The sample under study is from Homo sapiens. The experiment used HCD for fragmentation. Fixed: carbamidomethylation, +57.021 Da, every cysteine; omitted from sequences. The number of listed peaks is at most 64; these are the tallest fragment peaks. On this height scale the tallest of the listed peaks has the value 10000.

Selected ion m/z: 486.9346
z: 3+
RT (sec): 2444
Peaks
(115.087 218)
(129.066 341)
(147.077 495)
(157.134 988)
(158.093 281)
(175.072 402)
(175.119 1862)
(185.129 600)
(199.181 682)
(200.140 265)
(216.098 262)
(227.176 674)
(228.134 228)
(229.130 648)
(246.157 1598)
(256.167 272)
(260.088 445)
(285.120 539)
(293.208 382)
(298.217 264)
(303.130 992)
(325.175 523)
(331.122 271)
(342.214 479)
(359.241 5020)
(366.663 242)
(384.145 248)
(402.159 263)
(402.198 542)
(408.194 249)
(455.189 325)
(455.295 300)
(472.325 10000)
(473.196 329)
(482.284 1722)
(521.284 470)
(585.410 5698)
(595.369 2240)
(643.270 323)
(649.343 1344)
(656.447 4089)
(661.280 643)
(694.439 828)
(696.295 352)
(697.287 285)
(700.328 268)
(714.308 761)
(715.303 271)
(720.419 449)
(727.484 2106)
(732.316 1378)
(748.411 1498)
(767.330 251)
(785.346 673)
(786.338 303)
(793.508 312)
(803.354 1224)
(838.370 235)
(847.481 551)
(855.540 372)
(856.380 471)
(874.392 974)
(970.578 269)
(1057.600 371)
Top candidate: SSQVSDGAAAILLAR
Confidence: 99%
Could also be: none found
PTMs: none | Molecular formula: C61H107N19O22 | Calculated mass: 1457.7838 Da | Species: Homo sapiens | Residues the ladder does not order: none
Fragment matches: y1 175.119; y2 246.157; y3 359.241; y4 472.325; y5 585.410; y5++ 293.208; y6 656.447; y7 727.484; y9 855.540; y10 970.578; y11 1057.600; b2 175.072; b3 303.130; b4 402.198; b7 661.280; b8 732.316; b9 803.354; b10 874.392; y1-NH3 158.093; y2-NH3 229.130; y3-NH3 342.214; y4-NH3 455.295; b3-H2O 285.120; b7-H2O 643.270; b8-H2O 714.308; b9-H2O 785.346; b10-H2O 856.380; a2 147.077; internal GA 129.066; internal AI-CO 157.134; internal AI 185.129; internal IL-CO 199.181; internal QV-CO 200.140; internal SQ 216.098; internal IL 227.176; internal QV 228.134; internal AAI 256.167; internal SDG 260.088